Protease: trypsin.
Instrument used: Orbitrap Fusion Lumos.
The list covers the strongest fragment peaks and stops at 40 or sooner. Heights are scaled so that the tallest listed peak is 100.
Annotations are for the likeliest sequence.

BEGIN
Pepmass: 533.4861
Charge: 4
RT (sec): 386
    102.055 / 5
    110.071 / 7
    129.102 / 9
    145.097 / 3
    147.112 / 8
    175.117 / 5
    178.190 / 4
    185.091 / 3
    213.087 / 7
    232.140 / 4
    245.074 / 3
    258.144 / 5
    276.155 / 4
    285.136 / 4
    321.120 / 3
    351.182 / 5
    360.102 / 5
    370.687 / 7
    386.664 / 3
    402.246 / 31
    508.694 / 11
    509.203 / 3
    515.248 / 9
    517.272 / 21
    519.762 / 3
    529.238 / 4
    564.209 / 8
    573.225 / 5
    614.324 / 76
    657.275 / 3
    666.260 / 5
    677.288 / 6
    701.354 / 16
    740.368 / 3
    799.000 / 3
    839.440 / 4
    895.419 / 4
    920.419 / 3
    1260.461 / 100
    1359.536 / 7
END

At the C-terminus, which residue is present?
Arginine (R).

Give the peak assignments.
175.117 (y1 +R), 232.140 (y2 +G), 402.246 (y4 +GL), 517.272 (y5 +D), 614.324 (y6 +P), 701.354 (y7 +S), 351.182 (y7^2), 285.136 (b2 +HF), 386.664 (b6^2), 508.694 (b8^2 +ED), 573.225 (b9^2 +E), 1260.461 (b10 +D), 1359.536 (b11 +V), 564.209 (b9-18^2), 185.091 (SP internal), 213.087 (PD internal), 245.074 (DE internal), 258.144 (VAS internal), 360.102 (DED internal), 102.055 (Imm-E), 110.071 (Imm-H)

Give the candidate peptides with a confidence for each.
HFKDEDEDEDVASPDGLGR, high